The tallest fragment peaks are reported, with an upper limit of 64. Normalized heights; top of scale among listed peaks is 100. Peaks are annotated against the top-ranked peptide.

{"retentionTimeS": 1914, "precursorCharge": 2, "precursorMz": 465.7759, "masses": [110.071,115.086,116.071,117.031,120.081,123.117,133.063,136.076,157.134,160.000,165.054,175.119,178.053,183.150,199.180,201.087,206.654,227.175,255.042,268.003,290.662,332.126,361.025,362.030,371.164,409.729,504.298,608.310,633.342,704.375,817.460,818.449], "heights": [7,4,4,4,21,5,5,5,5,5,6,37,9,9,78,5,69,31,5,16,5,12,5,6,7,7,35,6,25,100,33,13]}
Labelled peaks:
y1 +R 175.119
y4 +MVV 504.298
y5 +E 633.342
y6 +A 704.375
y7 +L 817.460
b2 +IL 227.175
a2 199.180
internal AE 201.087
internal AEM 332.126
Candidate peptides:
#1 ILAEMVVR (0.99)
Mods: none; Error: +0.5 ppm; Matched intensity: 61%; Backbone bonds with an ion: 5 of 7; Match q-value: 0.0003; Protein: Sulfhydrogenase 1 subunit alpha (hydA, E7FI44); Species: Pyrococcus furiosus; Observed mass: 929.537 Da

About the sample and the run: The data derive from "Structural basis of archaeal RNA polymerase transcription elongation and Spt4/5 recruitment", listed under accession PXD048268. Organism: Pyrococcus furiosus. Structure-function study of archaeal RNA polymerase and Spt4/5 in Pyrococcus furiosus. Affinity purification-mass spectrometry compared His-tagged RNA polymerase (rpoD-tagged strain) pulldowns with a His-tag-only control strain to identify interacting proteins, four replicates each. The sample: strain: HisOnly; material: His-tag affinity eluate from cell lysate; genotype: plasmid expressing 6xHis-tag only; treatment: pulldown bait: His-tag only (control); time: 12 hours growth; medium: half-strength SME with yeast extract, peptone, pyruvate; setting: 95 °C, anaerobic. Proteins were proteolysed with trypsin. MS instrument: Q Exactive HF.